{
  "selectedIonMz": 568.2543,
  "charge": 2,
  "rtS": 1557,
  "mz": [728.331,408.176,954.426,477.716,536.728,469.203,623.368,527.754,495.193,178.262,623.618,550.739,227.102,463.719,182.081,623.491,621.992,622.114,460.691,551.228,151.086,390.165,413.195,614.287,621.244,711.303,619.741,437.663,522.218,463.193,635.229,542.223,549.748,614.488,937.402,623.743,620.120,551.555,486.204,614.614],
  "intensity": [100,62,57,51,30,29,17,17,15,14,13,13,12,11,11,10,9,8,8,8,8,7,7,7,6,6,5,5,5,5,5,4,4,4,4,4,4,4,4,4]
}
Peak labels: 182.081 [y1] | 227.102 [int PE] | 390.165 [y3-H2O] | 408.176 [y3] | 413.195 [b7 2+] | 469.203 [b8-NH3 2+] | 477.716 [b8 2+] | 522.218 [y4] | 614.287 [b5] | 711.303 [b6-NH3] | 728.331 [b6] | 937.402 [b8-NH3] | 954.426 [b8]
Peptide call: RVDENNPEY
Certainty: 0.99
PTMs: none | Elemental formula: C47H70N14O19 | Precursor error: -0.1 ppm | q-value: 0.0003 | Source protein: Alpha-adducin (ADD1, P35611) | Organism: Homo sapiens | Neutral mass: 1134.494 Da | Order taken from the database: R1-N5

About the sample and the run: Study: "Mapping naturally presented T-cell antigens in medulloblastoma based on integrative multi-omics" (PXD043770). Sample organism: Homo sapiens. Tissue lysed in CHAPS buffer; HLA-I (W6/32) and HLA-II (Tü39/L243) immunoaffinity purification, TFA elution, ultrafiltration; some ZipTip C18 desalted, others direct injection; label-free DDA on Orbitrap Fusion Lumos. Sample conditions: material: brain tumor tissue; clinical group: medulloblastoma; extract: HLA class I immunoprecipitation (W6/32). The spectra come from peptides that were not subjected to protease digestion. Instrument: Orbitrap Fusion Lumos, CID.